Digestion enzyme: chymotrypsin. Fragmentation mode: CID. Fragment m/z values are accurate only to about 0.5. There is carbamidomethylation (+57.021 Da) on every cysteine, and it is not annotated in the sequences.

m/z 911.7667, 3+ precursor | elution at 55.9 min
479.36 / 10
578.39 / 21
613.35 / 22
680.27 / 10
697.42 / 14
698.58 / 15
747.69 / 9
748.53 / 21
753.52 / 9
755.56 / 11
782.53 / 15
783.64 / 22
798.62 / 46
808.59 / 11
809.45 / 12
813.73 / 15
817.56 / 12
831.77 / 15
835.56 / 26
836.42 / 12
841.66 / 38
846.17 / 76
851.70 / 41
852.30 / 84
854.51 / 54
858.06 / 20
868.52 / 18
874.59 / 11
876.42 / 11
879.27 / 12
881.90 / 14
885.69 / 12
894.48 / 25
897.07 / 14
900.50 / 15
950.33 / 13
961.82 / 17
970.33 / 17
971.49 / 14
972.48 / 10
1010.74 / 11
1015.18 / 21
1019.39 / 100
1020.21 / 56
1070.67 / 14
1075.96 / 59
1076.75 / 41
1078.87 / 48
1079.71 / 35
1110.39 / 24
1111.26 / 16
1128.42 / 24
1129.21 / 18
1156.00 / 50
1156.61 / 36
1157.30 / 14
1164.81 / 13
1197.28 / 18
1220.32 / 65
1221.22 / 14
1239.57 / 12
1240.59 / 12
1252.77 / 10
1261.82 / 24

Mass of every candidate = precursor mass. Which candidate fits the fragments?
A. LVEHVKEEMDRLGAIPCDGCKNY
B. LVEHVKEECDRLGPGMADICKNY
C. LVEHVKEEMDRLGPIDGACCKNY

Candidate B: LVEHVKEECDRLGPGMADICKNY. The matched b and y ions number 10 for A, 18 for B and 11 for C.

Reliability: 0.99
Peaks accounted for: b4+ at 479.36; b5+ at 578.39; y11++ at 613.35; y5+ at 697.42; b11++ at 698.58; b13++ at 783.64; b7+ at 835.56; b7+ isotope at 836.42; b22+++ or b15-H2O++ at 851.70; y15++ at 885.69; b17++ at 961.82; b18++ at 1019.39; b19++ at 1075.96; y18++ at 1078.87; b20++ at 1156.00; b10+ at 1239.57; b10+ isotope at 1240.59